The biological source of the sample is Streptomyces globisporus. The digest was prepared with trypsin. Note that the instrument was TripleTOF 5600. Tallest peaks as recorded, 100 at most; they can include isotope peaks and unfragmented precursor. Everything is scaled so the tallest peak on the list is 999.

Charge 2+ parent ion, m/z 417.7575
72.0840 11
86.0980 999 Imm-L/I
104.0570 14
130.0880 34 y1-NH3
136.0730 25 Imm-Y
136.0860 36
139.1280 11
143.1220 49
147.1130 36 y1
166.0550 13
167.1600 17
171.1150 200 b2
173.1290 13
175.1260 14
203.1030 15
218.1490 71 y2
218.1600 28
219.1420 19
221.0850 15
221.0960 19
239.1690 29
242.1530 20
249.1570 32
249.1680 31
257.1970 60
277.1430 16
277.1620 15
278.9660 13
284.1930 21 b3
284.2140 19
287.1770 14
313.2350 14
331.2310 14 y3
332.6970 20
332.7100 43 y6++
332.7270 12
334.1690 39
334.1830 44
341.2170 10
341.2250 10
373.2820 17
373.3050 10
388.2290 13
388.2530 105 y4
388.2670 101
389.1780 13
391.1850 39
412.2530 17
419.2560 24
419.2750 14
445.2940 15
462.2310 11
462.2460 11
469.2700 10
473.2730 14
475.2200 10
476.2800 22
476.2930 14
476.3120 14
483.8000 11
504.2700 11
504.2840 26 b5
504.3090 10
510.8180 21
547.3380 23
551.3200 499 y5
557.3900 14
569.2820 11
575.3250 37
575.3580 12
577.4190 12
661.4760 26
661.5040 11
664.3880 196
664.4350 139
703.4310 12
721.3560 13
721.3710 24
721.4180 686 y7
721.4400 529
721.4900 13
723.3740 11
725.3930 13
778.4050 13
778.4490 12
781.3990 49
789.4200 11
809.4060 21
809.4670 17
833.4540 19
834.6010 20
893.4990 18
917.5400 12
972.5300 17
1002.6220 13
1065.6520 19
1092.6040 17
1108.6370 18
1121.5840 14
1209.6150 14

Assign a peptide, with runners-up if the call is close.
1) LGIYGLAK (confidence 0.99)

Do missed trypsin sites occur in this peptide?
Zero missed sites.